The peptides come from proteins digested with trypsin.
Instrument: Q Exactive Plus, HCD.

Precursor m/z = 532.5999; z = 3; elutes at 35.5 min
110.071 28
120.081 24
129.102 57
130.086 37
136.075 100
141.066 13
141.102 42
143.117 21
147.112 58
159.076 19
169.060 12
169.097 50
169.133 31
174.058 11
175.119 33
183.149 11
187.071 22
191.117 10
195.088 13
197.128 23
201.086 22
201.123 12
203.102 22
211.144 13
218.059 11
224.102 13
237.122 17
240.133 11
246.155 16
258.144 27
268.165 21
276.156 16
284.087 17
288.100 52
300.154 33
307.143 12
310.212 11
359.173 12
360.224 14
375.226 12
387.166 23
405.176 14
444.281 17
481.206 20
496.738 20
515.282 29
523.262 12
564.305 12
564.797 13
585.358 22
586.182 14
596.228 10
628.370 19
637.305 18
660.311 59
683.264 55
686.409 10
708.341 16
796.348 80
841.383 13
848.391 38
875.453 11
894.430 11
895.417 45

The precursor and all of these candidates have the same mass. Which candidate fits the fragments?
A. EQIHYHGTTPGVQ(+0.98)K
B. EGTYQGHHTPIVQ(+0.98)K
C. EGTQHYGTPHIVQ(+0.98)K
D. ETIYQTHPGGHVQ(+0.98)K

EGTYQGHHTPIVQ(+0.98)K (B).

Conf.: confident, 99%
Explained peaks: 147.112 y1, 276.156 y2, 375.226 y3, 585.358 y5, 686.409 y6, 187.071 b2, 387.166 b7++, 129.102 y1-H2O, 130.086 y1-NH3, 258.144 y2-H2O, 564.305 y10-H2O++, 564.797 y10-NH3++, 169.060 b2-H2O, 159.076 a2, 310.212 int(PIV), 110.071 imm(H), 136.075 imm(Y)